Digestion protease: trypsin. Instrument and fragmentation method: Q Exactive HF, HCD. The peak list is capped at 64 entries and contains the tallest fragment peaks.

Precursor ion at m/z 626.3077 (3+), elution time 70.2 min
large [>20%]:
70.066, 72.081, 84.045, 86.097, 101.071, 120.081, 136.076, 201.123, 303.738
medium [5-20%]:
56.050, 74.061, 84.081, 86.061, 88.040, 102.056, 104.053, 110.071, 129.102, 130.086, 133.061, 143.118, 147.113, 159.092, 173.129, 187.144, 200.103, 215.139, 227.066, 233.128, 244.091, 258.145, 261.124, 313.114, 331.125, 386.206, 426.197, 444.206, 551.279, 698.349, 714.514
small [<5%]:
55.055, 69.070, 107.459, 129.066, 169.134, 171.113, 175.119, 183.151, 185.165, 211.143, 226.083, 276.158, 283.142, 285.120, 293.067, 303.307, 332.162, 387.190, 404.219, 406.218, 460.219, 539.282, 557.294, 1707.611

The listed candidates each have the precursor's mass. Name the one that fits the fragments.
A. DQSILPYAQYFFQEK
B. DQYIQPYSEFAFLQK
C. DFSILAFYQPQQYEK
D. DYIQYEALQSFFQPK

Option A, DQSILPYAQYFFQEK.

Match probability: 99%
Assignments: 147.113 is y1, 74.061 is y1 2+, 276.158 is y2, 404.219 is y3, 551.279 is y4, 698.349 is y5, 244.091 is b2, 331.125 is b3, 444.206 is b4, 557.294 is b5, 129.102 is y1-H2O, 130.086 is y1-NH3, 258.145 is y2-H2O, 386.206 is y3-H2O, 387.190 is y3-NH3, 226.083 is b2-H2O, 227.066 is b2-NH3, 313.114 is b3-H2O, 426.197 is b4-H2O, 539.282 is b5-H2O, 88.040 is a1, 173.129 is internal-SI-CO, 183.151 is internal-LP-CO, 200.103 is internal-AQ, 201.123 is internal-SI, 211.143 is internal-LP, 233.128 is internal-PY-CO, 261.124 is internal-PY, 332.162 is internal-PYA, 460.219 is internal-PYAQ, 70.066 is imm. P, 84.045 is imm. E-H2O, 84.081 is imm. K-NH3, 86.097 is imm. L/I, 101.071 is imm. Q, 102.056 is imm. E, 120.081 is imm. F, 136.076 is imm. Y